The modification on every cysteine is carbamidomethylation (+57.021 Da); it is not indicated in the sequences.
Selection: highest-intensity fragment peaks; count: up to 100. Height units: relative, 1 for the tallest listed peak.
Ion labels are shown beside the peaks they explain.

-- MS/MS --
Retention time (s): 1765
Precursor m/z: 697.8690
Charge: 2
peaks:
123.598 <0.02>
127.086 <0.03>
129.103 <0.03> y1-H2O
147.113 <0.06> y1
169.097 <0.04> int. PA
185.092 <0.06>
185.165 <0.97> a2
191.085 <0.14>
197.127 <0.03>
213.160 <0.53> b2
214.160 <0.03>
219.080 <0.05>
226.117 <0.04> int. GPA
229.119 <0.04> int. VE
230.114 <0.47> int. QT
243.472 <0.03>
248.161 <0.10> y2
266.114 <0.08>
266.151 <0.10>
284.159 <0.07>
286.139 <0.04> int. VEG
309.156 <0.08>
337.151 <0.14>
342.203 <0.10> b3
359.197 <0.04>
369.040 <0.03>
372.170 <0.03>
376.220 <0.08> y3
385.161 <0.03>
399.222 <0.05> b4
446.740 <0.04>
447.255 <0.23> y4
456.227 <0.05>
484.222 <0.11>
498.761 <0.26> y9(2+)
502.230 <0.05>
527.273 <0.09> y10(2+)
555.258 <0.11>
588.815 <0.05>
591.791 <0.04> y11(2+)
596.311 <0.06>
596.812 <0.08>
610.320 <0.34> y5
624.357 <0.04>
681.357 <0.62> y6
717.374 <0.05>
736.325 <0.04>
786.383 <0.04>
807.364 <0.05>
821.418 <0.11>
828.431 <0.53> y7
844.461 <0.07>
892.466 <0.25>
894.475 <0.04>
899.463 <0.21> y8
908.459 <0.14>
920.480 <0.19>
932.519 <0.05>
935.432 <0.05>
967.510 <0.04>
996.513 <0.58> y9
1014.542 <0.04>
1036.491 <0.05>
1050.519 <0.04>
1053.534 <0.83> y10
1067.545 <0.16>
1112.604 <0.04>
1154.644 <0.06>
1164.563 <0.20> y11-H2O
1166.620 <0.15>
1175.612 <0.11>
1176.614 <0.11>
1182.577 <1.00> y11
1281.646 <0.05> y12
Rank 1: LVEGPAFAYAQTK 0.99
Modifications: none
Formula: C65H99N15O19
Error: -0.5 ppm
Explained intensity: 68%
Backbone bonds with an ion: 12 of 12
Protein match: 1,2-epoxyphenylacetyl-CoA isomerase (paaG2, A0A0D8FQ71)

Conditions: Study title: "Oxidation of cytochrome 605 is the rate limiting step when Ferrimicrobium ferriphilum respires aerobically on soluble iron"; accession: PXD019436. Source species: Ferrimicrobium acidiphilum DSM 19497. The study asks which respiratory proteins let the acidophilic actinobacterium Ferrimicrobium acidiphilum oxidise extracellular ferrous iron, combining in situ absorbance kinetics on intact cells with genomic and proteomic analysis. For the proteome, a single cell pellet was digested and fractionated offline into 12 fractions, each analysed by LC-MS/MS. Experimental condition: strain: DSM 19497; material: cells. Protease used: trypsin. Fragment spectra were generated by HCD and measured on Orbitrap Fusion.